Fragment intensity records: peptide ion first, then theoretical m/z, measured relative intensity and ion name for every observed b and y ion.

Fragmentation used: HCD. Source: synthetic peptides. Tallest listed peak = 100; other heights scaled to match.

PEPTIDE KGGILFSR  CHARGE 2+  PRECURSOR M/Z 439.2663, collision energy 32
175.119   7 <y1>
186.124   3 <b2>
243.145   1 <b3>
262.151   4 <y2>
356.229   3 <b4>
409.219   10 <y3>
469.313   1 <b5>
522.303   23 <y4>
635.388   4 <y5>
692.409   22 <y6>
749.430   100 <y7>

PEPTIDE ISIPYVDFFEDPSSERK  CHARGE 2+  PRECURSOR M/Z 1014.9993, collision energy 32
201.123   12 <b2>
303.214   6 <y2>
432.257   1 <y3>
519.289   2 <y4>
606.321   1 <y5>
621.293   1 <y10++>
678.807   2 <y11++>
703.373   100 <y6>
728.341   4 <y12++>
809.873   4 <y13++>
818.400   11 <y7>
858.399   35 <y14++>
914.941   3 <y15++>
947.443   13 <y8>
1094.511   17 <y9>
1241.580   17 <y10>
1356.607   23 <y11>
1455.675   11 <y12>
1618.738   4 <y13>
1715.791   15 <y14>

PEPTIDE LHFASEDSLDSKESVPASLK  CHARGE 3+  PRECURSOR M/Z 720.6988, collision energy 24
147.113   3 <y1>
235.132   1 <b4++>
251.150   65 <b2>
260.197   1 <y2>
347.229   1 <y3>
398.219   17 <b3>
469.256   4 <b4>
515.319   13 <y5>
523.298   16 <y10++>
558.254   1 <b10++>
580.812   3 <y11++>
614.387   2 <y6>
665.817   2 <b12++>
680.870   9 <y13++>
685.330   1 <b6>
701.419   5 <y7>
730.339   4 <b13++>
738.383   2 <y14++>
773.855   2 <b14++>
800.357   3 <b7>
802.904   3 <y15++>
823.389   4 <b15++>
830.462   10 <y8>
846.420   12 <y16++>
881.939   28 <y17++>
887.389   2 <b8>
950.950   1 <b18++>
955.473   100 <y18++>
958.557   1 <y9>
1000.473   2 <b9>
1024.003   1 <y19++>
1045.589   2 <y10>
1115.500   6 <b10>
1160.616   1 <y11>
1202.532   2 <b11>

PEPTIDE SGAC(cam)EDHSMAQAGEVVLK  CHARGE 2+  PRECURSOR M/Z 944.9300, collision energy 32
147.113   61 <y1>
260.197   100 <y2>
359.265   44 <y3>
458.334   23 <y4>
587.716   30 <b11++>
623.235   28 <b12++>
644.398   20 <y6>
651.746   29 <b13++>
716.267   80 <b14++>
757.257   28 <b7>
765.801   22 <b15++>
837.385   27 <y15++>
844.289   31 <b8>
975.329   29 <b9>
1046.367   45 <b10>
1132.603   31 <y11>
1174.425   56 <b11>
1245.462   27 <b12>
1431.526   65 <b14>
1530.595   43 <b15>
1629.663   27 <b16>

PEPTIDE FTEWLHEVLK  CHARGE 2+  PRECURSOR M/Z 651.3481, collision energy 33
147.113   65 <y1>
249.123   51 <b2>
260.197   39 <y2>
313.187   5 <y5++>
359.265   21 <y3>
369.729   3 <y6++>
378.166   28 <b3>
462.769   22 <y7++>
472.219   7 <b7++>
488.308   37 <y4>
521.753   1 <b8++>
527.290   25 <y8++>
564.245   12 <b4>
577.814   56 <y9++>
625.367   100 <y5>
738.451   72 <y6>
814.388   10 <b6>
924.530   73 <y7>
943.431   21 <b7>
1042.499   23 <b8>
1053.573   61 <y8>
1154.620   19 <y9>
1155.583   18 <b9>

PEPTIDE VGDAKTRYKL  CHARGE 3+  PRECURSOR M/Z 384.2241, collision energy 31
132.102   4 <y1>
157.097   6 <b2>
260.197   4 <y2>
272.124   2 <b3>
404.756   14 <y6++>
423.260   2 <y3>
440.274   59 <y7++>
497.788   15 <y8++>
510.285   2 <b9++>
526.298   100 <y9++>
579.361   5 <y4>
680.409   36 <y5>
808.504   10 <y6>
879.541   4 <y7>

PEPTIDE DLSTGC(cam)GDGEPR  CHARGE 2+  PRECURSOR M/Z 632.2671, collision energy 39
175.119   16 <y1>
229.118   30 <b2>
272.172   100 <y2>
316.150   5 <b3>
395.661   3 <y7++>
401.214   2 <y3>
458.236   56 <y4>
573.263   8 <y5>
630.284   39 <y6>
790.315   19 <y7>
847.336   51 <y8>
948.384   25 <y9>
1035.416   30 <y10>

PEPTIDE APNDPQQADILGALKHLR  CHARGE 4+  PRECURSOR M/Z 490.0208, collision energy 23
169.097   2 <b2>
175.119   2 <y1>
283.140   1 <b3>
303.199   1 <y8+++>
340.894   2 <y9+++>
369.243   1 <y6++>
379.236   3 <y10+++>
397.753   25 <y7++>
398.167   36 <b4>
402.915   4 <y11+++>
425.262   5 <y3>
445.602   4 <y12+++>
454.295   38 <y8++>
495.220   6 <b5>
510.837   26 <y9++>
520.639   18 <y14+++>
553.357   3 <y4>
568.351   100 <y10++>
603.870   100 <y11++>
623.278   33 <b6>
629.346   3 <y17+++>
666.441   2 <y5>
667.899   48 <y12++>
737.478   1 <y6>
751.337   13 <b7>
794.500   6 <y7>
822.374   1 <b8>
907.584   2 <y8>
937.401   4 <b9>
1050.485   1 <b10>

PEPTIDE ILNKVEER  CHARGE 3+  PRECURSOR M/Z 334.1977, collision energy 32
175.119   26 <y1>
304.162   54 <y2>
330.687   12 <y5++>
387.709   9 <y6++>
433.204   53 <y3>
444.251   3 <y7++>
532.273   100 <y4>
660.367   38 <y5>
774.410   21 <y6>

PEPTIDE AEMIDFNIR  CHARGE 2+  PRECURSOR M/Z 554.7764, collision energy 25
175.119   4 <y1>
201.087   73 <b2>
288.203   3 <y2>
332.127   37 <b3>
389.216   3 <y6++>
402.246   7 <y3>
445.212   5 <b4>
454.737   24 <y7++>
549.314   23 <y4>
560.238   2 <b5>
664.341   100 <y5>
777.425   65 <y6>
908.466   68 <y7>

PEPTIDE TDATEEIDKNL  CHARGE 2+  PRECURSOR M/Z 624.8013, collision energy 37
132.102   10 <y1>
217.082   100 <b2>
246.145   7 <y2>
288.119   22 <b3>
374.240   14 <y3>
389.167   8 <b4>
489.267   16 <y4>
518.209   3 <b5>
602.351   6 <y5>
647.252   5 <b6>
731.393   7 <y6>
860.436   8 <y7>
961.484   7 <y8>
1032.521   6 <y9>
1117.501   3 <b10>

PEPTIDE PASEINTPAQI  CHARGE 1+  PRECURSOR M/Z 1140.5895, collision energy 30
169.097   17 <b2>
256.129   22 <b3>
260.160   29 <y2>
385.172   95 <b4>
428.250   100 <y4>
498.256   50 <b5>
529.298   26 <y5>
612.299   37 <b6>
713.346   55 <b7>

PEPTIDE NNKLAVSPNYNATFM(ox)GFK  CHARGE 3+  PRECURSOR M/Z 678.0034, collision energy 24
147.113   11 <y1>
229.093   10 <b2>
294.181   3 <y2>
351.203   13 <y3>
357.188   9 <b3>
364.208   6 <b7++>
412.735   7 <b8++>
466.221   4 <y8++>
469.756   13 <b9++>
470.272   14 <b4>
498.238   11 <y4>
541.309   21 <b5>
547.752   10 <y9++>
551.288   21 <b10++>
604.774   4 <y10++>
608.309   7 <b11++>
640.378   79 <b6>
643.828   17 <b12++>
645.307   46 <y5>
653.300   100 <y11++>
694.352   3 <b13++>
696.816   57 <y12++>
727.410   66 <b7>
746.354   69 <y6>
817.391   67 <y7>
902.459   47 <y16++>
931.434   63 <y8>
938.505   36 <b9>
1094.498   23 <y9>
1101.569   6 <b10>
1208.541   7 <y10>
1305.593   6 <y11>

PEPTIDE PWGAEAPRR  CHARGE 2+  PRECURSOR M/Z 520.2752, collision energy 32
175.119   70 <y1>
250.159   4 <y4++>
284.139   52 <b2>
341.161   18 <b3>
350.198   2 <y6++>
378.709   15 <y7++>
412.198   13 <b4>
428.273   14 <y3>
471.749   100 <y8++>
499.310   32 <y4>
541.241   16 <b5>
612.278   5 <b6>
628.353   14 <y5>
699.390   8 <y6>
756.411   82 <y7>
865.432   27 <b8>
942.490   25 <y8>